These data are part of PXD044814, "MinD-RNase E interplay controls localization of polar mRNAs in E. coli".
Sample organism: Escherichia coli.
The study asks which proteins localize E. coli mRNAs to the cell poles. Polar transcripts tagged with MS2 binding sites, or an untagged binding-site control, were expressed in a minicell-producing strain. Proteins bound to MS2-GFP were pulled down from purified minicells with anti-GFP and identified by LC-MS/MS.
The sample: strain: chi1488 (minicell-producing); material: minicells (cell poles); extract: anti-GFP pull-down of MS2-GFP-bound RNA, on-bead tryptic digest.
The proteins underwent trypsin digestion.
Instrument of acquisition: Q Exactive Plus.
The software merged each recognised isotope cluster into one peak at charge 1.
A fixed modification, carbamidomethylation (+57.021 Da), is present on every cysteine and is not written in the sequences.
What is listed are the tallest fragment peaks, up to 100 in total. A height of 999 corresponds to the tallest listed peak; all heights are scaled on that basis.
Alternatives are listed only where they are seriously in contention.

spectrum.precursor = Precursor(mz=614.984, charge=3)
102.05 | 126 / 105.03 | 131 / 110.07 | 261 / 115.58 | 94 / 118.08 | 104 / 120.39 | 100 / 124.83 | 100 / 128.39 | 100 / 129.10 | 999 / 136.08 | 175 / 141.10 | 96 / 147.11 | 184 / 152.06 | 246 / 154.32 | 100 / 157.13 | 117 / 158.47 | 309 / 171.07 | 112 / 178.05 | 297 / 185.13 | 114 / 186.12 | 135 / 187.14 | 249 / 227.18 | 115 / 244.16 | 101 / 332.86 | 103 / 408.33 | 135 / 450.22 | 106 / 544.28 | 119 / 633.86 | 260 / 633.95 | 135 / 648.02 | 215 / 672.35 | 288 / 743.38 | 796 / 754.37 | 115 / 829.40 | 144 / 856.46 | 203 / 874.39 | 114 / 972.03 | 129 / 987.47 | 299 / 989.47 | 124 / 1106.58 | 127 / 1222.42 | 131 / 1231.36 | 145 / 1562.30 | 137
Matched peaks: 102.05: immonium E, 129.10: y1-18, 147.11: y1, 244.16: y2, 544.28: y4, 672.35: y5, 743.38: y6, 856.46: y7, 874.39: b8, 987.47: b9
Leading candidate: VKGEMEEALIAQNWPK, 0.90
Formula: C82H131N21O25S | Taxon: Escherichia coli | Measured neutral mass: 1841.930 Da